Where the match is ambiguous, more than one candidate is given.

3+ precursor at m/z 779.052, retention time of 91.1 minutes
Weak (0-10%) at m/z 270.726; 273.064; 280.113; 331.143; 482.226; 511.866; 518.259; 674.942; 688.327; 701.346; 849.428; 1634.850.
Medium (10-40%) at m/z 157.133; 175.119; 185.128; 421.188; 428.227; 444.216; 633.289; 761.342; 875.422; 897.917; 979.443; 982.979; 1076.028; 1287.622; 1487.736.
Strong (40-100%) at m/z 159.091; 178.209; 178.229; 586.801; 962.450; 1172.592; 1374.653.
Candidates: {"LAWGLC[Carbamidomethyl]FLSDPISK[GG]DDVER": "99%"}
Mods: carbamidomethylation on C6 and a diglycine remnant of ubiquitin on K14; Calculated monoisotopic mass: 2334.1314 Da; Intensity explained: 65%; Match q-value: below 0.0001; From protein: TraB domain-containing protein (TRABD, Q9H4I3); Location: 212-230; Species: Homo sapiens; Observed mass: 2334.134 Da
Fragment annotation: 175.119: y1 | 518.259: y4 | 633.289: y5 | 875.422: y6 | 962.450: y7 | 1172.592: y9 | 586.801: y9(2+) | 1287.622: y10 | 1374.653: y11 | 1487.736: y12 | 897.917: y14(2+) | 982.979: y16(2+) | 1076.028: y17(2+) | 185.128: b2 | 428.227: b4 | 701.346: b6 | 157.133: a2 | 331.143: internal GLC[Carbamidomethyl] | 421.188: internal LC[Carbamidomethyl]F | 159.091: W immonium

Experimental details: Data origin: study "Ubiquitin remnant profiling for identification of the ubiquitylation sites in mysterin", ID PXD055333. The sample derives from Homo sapiens. The sample: strain: HEK293T; material: cells; genotype: mysterin wild type overexpression; extract: K-ε-GG ubiquitin remnant peptide enrichment. Digest: trypsin. Acquisition details: instrument Orbitrap Fusion Lumos, fragmentation HCD.